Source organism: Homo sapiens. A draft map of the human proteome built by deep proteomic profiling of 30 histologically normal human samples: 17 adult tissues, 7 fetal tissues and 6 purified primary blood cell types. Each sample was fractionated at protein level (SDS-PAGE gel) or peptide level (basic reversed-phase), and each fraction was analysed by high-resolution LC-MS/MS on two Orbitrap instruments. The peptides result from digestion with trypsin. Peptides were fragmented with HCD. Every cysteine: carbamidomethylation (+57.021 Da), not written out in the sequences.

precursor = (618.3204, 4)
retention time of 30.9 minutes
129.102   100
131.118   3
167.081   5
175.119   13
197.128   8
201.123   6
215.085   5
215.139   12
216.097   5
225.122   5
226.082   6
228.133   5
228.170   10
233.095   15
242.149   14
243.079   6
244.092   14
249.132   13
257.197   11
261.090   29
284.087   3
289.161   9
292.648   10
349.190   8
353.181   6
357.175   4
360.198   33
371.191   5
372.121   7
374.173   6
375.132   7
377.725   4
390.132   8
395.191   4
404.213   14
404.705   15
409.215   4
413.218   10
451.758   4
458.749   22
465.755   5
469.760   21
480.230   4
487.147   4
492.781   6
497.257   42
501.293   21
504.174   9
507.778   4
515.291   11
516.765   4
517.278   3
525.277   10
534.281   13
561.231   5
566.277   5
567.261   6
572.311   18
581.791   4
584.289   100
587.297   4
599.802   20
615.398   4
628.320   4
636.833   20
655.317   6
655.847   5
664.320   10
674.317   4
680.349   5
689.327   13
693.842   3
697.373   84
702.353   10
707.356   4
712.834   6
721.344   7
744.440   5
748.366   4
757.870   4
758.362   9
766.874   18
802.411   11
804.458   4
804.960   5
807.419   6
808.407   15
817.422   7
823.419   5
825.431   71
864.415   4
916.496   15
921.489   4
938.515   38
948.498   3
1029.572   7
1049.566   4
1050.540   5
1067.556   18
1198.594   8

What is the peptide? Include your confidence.
VKKKMEGDLNEMEIQLSHANR (0.95)

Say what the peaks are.
175.119 y1; 289.161 y2; 360.198 y3; 497.257 y4; 249.132 y4 2+; 584.289 y5; 292.648 y5 2+; 697.373 y6; 349.190 y6 2+; 825.431 y7; 413.218 y7 2+; 938.515 y8; 469.760 y8 2+; 1067.556 y9; 534.281 y9 2+; 1198.594 y10; 599.802 y10 2+; 664.320 y11 2+; 721.344 y12 2+; 748.366 y19 3+; 228.170 b2; 615.398 b5; 744.440 b6; 916.496 b8; 458.749 b8 2+; 1029.572 b9; 515.291 b9 2+; 572.311 b10 2+; 636.833 b11 2+; 702.353 b12 2+; 766.874 b13 2+; 823.419 b14 2+; 480.230 y4-NH3; 566.277 y5-H2O; 567.261 y5-NH3; 680.349 y6-NH3; 807.419 y7-H2O; 808.407 y7-NH3; 404.213 y7-H2O 2+; 404.705 y7-NH3 2+; 921.489 y8-NH3; 1050.540 y9-NH3; 525.277 y9-H2O 2+; 655.317 y11-H2O 2+; 712.834 y12-NH3 2+; 628.320 b11-NH3 2+; 693.842 b12-NH3 2+; 757.870 b13-H2O 2+; 758.362 b13-NH3 2+; 201.123 LS internal; 216.097 NE-CO internal; 226.082 NE-H2O internal; 228.133 LN internal; 233.095 ME-CO internal; 242.149 IQ internal; 243.079 ME-H2O internal; 244.092 NE internal; 257.197 KK internal; 261.090 ME internal; 353.181 EIQ-H2O internal; 357.175 LNE internal; 371.191 EIQ internal; 372.121 EME-H2O internal; 374.173 MEI internal; 375.132 NEM internal; 390.132 EME internal; 409.215 LSHA internal; 504.174 NEME internal; 517.278 KKME internal

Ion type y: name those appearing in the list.
y1, y2, y3, y4, y5, y6, y7, y8, y9, y10, y11, y12 and y19.

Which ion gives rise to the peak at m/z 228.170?
m/z: 228.170 | Ion: b2 | Description: the first 2 residues (VK), charge 1+